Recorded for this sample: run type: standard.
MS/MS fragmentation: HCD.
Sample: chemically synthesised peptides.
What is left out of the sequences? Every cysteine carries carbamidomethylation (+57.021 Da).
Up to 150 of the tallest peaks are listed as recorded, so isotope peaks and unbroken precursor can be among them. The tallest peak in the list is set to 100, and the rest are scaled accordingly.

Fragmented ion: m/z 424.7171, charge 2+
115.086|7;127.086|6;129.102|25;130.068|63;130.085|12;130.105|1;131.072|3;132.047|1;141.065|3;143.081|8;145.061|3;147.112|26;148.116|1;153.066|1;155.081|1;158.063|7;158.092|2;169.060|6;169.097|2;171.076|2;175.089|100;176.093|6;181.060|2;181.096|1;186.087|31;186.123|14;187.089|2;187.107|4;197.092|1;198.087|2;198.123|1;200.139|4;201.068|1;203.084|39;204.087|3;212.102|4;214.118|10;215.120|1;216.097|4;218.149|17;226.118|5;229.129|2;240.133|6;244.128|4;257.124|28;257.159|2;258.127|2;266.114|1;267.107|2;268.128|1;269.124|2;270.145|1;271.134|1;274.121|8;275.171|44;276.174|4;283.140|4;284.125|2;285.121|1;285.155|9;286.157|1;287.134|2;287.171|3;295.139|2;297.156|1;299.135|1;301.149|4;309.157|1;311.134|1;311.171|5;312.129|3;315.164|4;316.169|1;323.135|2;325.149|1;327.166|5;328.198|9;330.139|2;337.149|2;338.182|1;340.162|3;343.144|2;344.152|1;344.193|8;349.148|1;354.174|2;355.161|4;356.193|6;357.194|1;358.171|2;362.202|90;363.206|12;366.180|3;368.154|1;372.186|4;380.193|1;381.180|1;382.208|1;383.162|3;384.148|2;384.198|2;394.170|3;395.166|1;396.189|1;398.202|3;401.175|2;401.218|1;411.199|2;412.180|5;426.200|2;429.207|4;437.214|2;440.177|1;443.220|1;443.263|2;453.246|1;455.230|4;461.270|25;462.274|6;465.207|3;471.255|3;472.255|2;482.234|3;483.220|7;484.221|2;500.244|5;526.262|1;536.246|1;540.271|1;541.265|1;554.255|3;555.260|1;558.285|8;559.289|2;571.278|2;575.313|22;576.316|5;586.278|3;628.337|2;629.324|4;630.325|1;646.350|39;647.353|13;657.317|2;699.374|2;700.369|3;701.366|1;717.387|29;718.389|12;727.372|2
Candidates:
- MAANVSGAK (prob. 99%)
Theoretical neutral mass: 847.4222 Da | Intensity explained: 73% | Precursor neutral mass: 847.420 Da
Assigned peaks: 115.09 -> internal AA-CO, 129.10 -> y1-H2O, 130.09 -> y1-NH3, 130.11 -> y1-H2O 13C, 143.08 -> internal AA, 145.06 -> internal SG, 147.11 -> y1, 148.12 -> y1 13C, 158.09 -> internal AN-CO, 169.10 -> internal VS-H2O, 175.09 -> a2, 176.09 -> a2 13C, 186.09 -> internal AN, 186.12 -> internal NV-CO, 187.09 -> internal AN 13C, 187.11 -> internal VS, 198.09 -> internal SGA-H2O, 200.14 -> y2-H2O, 203.08 -> b2, 204.09 -> b2 13C, 214.12 -> internal NV, 215.12 -> internal NV 13C, 216.10 -> internal SGA, 218.15 -> y2, 226.12 -> internal VSG-H2O, 244.13 -> internal VSG, 257.12 -> internal AAN, 257.16 -> y3-H2O, 258.13 -> internal AAN 13C, 274.12 -> b3, 275.17 -> y3, 276.17 -> y3 13C, 283.14 -> internal NVS-H2O, 285.16 -> internal ANV, 286.16 -> internal ANV 13C, 301.15 -> internal NVS, 315.16 -> y7-NH3 2+, 344.19 -> y4-H2O, 356.19 -> internal AANV, 357.19 -> internal AANV 13C, 358.17 -> internal NVSG, 362.20 -> y4, 363.21 -> y4 13C, 372.19 -> internal ANVS, 443.26 -> y5-H2O, 461.27 -> y5, 462.27 -> y5 13C, 558.29 -> y6-NH3, 559.29 -> y6-NH3 13C, 575.31 -> y6, 576.32 -> y6 13C, 628.34 -> y7-H2O, 629.32 -> y7-NH3, 630.33 -> y7-NH3 13C, 646.35 -> y7, 647.35 -> y7 13C, 699.37 -> y8-H2O, 717.39 -> y8, 718.39 -> y8 13C